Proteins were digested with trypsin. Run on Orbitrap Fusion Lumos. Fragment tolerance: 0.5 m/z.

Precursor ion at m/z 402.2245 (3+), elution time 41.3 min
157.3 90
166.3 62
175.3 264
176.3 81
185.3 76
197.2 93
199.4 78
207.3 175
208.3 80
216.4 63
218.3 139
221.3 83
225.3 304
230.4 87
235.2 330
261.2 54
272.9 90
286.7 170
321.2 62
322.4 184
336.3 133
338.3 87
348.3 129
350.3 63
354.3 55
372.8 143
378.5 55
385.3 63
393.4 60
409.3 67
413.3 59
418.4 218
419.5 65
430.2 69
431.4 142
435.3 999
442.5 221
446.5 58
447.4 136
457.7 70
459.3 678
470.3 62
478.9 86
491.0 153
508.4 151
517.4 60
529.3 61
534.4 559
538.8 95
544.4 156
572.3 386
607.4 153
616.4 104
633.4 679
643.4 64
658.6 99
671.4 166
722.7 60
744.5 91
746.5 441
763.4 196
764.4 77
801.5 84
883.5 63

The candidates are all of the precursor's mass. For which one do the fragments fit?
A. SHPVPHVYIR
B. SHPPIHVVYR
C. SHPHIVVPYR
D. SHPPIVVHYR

SHPHIVVPYR, labeled C. The b and y ions that match come to 7 for A, 9 for B, 19 for C and 9 for D.

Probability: 0.99
Annotated peaks: y3 (435.3), y5 (633.4), b4 (459.3), y4 (534.4), y6 (746.5), b5 (572.3), b2 (225.3), y1 (175.3), y7++ (442.5), b5++ (286.7), b6 (671.4), y8++ (491.0), y3++ (218.3), b6++ (336.3), y5-NH3 (616.4), a2 (197.2), b4++ (230.4), y2 (338.3), y7 (883.5), y2-NH3 (321.2), y4-NH3 (517.4)